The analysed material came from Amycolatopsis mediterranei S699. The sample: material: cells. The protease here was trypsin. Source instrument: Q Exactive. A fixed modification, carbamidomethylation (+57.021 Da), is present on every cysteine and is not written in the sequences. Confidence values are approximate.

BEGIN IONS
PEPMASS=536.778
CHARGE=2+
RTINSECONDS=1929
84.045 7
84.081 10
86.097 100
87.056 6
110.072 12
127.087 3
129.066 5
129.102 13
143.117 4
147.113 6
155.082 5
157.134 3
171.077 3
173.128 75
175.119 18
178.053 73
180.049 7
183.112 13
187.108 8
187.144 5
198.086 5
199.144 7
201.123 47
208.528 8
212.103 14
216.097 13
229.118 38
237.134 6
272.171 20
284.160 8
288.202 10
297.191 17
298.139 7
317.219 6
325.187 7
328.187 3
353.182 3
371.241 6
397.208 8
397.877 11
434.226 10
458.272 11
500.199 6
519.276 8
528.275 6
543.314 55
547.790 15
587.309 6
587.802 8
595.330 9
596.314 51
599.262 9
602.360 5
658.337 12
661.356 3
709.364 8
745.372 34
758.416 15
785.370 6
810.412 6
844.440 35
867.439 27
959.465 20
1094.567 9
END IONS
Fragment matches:
147.113	y1
317.219	y3
543.314	y5
658.337	y6
745.372	y7
844.440	y8
959.465	y9
229.118	b2
328.187	b3
129.102	y1-H2O
397.208	b4-H2O
201.123	a2
298.139	int. PEA
84.045	E-H2O immonium
84.081	K-NH3 immonium
86.097	L/I immonium
Peptide call: LDVSDPEAVK
Confidence: 0.99
Modified residues: none | Molecular formula: C46H77N11O18 | Monoisotopic mass: 1071.5448 Da | Explained intensity: 40% | Bonds covered: 7 of 9 | Protein's organism: Amycolatopsis mediterranei | Observed mass: 1071.541 Da | Order not fixed by the main ion series: P6-E7, A8-V9